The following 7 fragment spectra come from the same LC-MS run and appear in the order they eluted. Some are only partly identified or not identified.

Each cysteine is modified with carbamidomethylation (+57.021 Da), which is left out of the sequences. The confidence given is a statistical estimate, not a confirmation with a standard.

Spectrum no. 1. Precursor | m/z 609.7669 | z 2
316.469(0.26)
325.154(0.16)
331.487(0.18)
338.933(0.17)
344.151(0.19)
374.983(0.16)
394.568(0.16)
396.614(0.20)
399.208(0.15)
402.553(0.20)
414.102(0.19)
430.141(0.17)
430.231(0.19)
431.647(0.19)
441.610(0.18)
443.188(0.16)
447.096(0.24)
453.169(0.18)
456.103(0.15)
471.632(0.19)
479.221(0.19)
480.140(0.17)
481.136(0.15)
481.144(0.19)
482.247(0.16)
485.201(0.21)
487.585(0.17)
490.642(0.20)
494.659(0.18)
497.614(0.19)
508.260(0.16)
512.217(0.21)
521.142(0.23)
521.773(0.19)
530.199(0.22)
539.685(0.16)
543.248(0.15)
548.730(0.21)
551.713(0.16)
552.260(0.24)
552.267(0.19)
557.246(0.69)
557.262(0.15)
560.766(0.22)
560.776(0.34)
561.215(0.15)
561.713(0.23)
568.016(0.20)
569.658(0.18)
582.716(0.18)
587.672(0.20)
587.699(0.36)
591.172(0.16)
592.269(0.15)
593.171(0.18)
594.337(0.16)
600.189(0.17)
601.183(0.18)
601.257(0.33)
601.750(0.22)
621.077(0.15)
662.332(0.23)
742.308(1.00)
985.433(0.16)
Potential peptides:
#1 TRHSPT[Phospho]PQQS: 60%
#2 TRHS[Phospho]PTPQQS: 5%
Matched peaks (best match): 344.151 y3-18; 482.247 b4; 508.260 b9-98(2+); 548.730 b9-17(2+); 557.246 b9(2+); 560.776 precursor-98(2+); 601.257 precursor-17(2+); 662.332 b6-98; 742.308 b6-18; 985.433 b8

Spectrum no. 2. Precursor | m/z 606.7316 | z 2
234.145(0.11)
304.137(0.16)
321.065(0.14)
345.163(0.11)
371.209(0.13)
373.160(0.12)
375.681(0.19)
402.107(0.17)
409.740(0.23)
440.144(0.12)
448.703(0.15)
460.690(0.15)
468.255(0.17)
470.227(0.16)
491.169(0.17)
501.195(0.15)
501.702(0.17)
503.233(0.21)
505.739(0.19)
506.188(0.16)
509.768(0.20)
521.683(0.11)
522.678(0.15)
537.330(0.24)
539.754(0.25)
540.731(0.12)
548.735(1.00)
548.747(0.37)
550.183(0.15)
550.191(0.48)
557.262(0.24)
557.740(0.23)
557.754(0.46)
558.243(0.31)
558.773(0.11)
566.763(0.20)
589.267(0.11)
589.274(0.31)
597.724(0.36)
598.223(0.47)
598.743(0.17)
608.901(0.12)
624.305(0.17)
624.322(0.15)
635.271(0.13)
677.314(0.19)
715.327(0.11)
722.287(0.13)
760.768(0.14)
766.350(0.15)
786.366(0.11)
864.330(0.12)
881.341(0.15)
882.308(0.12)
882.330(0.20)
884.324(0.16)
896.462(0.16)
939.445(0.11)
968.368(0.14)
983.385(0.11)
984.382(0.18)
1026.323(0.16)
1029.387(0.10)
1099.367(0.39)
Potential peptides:
#1 LGCCSS[Phospho]PHSK: 85%
#2 LGCCS[Phospho]SPHSK: 10%
Organism: Homo sapiens
Matched peaks (best match): 234.145 y2; 371.209 y3; 468.255 y4; 491.169 b4; 501.195 y9-98(2+); 501.702 y9-98(2+) iso1; 521.683 y8(2+); 550.191 y9(2+); 557.740 precursor-98(2+); 558.243 precursor-98(2+) iso1; 597.724 precursor-18(2+); 598.223 precursor-17(2+); 624.305 y6-98; 722.287 y6; 881.341 b8-98; 882.308 y7; 968.368 b9-98; 1099.367 y9

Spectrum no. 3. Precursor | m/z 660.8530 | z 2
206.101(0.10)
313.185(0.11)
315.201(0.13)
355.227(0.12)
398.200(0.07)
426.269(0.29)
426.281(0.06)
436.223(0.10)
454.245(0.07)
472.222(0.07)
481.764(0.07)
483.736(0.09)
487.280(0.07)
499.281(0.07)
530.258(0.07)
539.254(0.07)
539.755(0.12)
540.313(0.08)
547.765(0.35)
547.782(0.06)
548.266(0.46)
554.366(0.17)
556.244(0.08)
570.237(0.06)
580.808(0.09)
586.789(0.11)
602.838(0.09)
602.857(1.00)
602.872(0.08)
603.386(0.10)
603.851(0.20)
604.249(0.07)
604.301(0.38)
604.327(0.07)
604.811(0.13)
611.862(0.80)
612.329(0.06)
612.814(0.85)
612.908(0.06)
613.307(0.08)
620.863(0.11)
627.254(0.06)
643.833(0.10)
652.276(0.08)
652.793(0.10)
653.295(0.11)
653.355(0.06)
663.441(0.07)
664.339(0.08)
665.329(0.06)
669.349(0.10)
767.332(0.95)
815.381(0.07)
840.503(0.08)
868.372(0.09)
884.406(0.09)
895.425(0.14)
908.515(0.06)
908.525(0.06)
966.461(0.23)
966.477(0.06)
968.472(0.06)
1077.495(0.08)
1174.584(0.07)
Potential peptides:
#1 ILQAKPTSS[Phospho]PAK: 70%
#2 ILQAKPTS[Phospho]SPAK: 20%
#3 ILQAKPT[Phospho]SSPAK: 10%
Organism: Homo sapiens
Matched peaks (best match): 313.185 internal-LQA; 315.201 y3; 355.227 b3; 426.269 b4; 483.736 y9(2+); 539.254 y10-17(2+); 547.765 y10(2+); 548.266 y10(2+) iso1; 554.366 b5; 604.301 y11(2+); 611.862 precursor-98(2+); 652.276 y6-18; 669.349 y7-98; 767.332 y7; 895.425 y8; 908.515 b9-98; 966.461 y9; 1077.495 y10-17; 1174.584 b11

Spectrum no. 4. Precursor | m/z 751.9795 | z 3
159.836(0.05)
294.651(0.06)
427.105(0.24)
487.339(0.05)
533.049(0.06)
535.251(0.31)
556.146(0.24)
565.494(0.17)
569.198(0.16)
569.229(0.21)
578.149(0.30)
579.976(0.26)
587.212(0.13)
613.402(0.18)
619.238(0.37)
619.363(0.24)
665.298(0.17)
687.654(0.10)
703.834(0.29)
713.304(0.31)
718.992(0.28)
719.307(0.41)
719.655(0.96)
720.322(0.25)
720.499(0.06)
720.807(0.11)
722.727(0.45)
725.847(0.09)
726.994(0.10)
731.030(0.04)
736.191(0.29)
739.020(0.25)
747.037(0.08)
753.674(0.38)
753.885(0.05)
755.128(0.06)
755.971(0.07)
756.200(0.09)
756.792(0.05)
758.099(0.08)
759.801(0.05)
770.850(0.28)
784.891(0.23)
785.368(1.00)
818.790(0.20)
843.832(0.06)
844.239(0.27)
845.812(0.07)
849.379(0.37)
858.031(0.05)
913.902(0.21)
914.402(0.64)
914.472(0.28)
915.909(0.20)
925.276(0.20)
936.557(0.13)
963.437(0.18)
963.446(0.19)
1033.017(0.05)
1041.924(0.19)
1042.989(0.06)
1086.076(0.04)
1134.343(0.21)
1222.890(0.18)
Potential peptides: no confident match

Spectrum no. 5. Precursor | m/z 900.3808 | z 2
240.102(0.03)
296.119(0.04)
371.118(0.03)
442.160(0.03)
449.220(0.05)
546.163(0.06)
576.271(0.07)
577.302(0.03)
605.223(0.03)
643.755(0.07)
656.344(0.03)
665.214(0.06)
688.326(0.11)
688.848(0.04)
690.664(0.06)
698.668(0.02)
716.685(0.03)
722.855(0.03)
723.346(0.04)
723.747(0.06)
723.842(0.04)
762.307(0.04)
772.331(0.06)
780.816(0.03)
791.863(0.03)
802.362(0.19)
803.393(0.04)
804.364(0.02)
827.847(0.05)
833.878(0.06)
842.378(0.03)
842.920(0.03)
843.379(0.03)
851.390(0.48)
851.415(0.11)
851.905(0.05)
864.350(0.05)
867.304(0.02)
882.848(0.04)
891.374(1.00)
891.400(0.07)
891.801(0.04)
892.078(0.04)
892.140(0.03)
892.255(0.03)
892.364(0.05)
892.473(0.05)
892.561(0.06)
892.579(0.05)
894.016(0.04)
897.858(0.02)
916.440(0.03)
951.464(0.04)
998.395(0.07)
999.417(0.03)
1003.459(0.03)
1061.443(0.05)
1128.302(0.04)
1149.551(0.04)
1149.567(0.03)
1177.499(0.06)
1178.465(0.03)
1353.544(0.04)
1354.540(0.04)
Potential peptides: no reliable match

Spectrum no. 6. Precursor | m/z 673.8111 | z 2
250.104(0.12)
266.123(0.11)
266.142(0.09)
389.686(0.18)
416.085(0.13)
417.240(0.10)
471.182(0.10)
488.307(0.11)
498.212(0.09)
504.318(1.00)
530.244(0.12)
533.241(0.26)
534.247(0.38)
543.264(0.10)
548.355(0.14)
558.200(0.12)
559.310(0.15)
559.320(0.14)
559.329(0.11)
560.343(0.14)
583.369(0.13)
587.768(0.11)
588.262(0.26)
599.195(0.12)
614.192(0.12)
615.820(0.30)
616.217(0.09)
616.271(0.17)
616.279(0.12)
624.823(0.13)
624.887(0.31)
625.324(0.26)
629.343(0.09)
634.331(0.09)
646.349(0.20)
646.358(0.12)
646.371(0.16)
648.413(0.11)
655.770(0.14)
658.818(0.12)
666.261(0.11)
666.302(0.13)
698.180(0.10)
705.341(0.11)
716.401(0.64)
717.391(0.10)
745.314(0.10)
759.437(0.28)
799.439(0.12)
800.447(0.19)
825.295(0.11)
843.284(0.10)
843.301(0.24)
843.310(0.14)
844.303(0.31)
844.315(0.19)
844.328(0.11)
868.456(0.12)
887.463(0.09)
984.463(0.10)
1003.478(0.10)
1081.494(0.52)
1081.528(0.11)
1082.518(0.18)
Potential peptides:
#1 HQPST[Phospho]PDPFLK: 60%
#2 HQPS[Phospho]TPDPFLK: 35%
Organism: Homo sapiens
Matched peaks (best match): 266.123 b2; 504.318 y4; 533.241 b5-98; 614.192 b5-17; 624.823 precursor-98(2+); 716.401 y6; 745.314 b7-98; 799.439 y7-98; 825.295 b7-18; 843.301 b7; 984.463 y8; 1081.494 y9

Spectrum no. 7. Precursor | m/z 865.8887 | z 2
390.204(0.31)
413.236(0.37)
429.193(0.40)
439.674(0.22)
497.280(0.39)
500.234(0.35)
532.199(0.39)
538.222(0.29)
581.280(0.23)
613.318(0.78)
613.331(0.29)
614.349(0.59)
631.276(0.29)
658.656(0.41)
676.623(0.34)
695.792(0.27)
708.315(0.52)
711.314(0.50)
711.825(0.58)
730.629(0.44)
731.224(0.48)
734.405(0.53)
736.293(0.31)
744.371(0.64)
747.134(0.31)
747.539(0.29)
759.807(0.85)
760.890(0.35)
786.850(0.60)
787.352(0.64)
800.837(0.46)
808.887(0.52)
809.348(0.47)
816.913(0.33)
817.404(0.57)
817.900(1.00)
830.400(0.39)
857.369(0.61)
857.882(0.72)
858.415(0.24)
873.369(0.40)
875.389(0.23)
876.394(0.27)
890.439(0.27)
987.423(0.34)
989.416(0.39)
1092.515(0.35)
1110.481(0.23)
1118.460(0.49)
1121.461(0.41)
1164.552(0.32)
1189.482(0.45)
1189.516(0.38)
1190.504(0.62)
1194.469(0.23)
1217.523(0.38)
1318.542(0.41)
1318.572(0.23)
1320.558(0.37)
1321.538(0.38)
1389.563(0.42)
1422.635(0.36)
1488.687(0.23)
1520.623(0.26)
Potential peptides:
#1 IVEAEAMNY[Phospho]EGSPIK: 95%
Organism: Homo sapiens
Matched peaks: 413.236 b4; 613.318 b6; 744.371 b7; 759.807 y13(2+); 800.837 y14-17(2+); 809.348 y14(2+); 816.913 precursor-98(2+); 857.369 precursor-17(2+); 858.415 b8; 873.369 y7; 987.423 y8; 1118.460 y9; 1189.482 y10; 1318.542 y11; 1389.563 y12

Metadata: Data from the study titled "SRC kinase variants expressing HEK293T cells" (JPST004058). In terms of species, the sample is from Homo sapiens. Sample details: strain: HEK293T; material: cell lysate; extract: TiO2 phosphopeptide enrichment. The digest was prepared with trypsin.